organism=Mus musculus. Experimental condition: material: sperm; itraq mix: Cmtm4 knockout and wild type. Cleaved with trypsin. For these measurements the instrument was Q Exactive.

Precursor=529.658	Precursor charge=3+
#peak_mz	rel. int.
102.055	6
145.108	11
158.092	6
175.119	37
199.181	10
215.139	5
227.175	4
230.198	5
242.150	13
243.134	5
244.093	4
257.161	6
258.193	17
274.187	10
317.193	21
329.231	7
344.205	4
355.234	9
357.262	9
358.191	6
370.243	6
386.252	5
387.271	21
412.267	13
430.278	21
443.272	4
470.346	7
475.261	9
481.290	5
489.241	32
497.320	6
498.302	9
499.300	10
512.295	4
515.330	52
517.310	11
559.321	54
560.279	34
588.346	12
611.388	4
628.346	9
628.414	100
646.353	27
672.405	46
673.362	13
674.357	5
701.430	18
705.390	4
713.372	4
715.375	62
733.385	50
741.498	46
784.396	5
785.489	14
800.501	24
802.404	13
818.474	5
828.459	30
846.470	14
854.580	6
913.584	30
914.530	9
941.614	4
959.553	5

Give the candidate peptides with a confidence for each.
(+144.10)-LATSESLILQLVR
ID confidence: 0.99

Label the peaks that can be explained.
y1 175.119, y2 274.187, y3 387.271, y4 515.330, y5 628.414, y6 741.498, y7 854.580, y8 941.614, b1 258.193, b2 329.231, b3 430.278, b4 517.310, b5 646.353, b6 733.385, b7 846.470, b8 959.553, y1-NH3 158.092, y2-NH3 257.161, y3-NH3 370.243, y4-H2O 497.320, y4-NH3 498.302, y5-NH3 611.388, b3-H2O 412.267, b4-H2O 499.300, b5-H2O 628.346, b6-H2O 715.375, b7-H2O 828.459, a1 230.198, a6 705.390, a7 818.474, internal LI-CO 199.181, internal LI 227.175, internal LQ 242.150, internal ILQ 355.234, Imm-E 102.055, tag ion 145.108

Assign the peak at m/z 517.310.
Identity of m/z 517.310: b4 - the first 4 residues (LATS), charge 1+.

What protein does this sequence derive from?
Isochorismatase domain-containing protein 2A (Isoc2a, P85094), residues 158 to 170.

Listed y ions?
y1, y2, y3, y4, y5, y6, y7 and y8.

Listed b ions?
b1, b2, b3, b4, b5, b6, b7 and b8.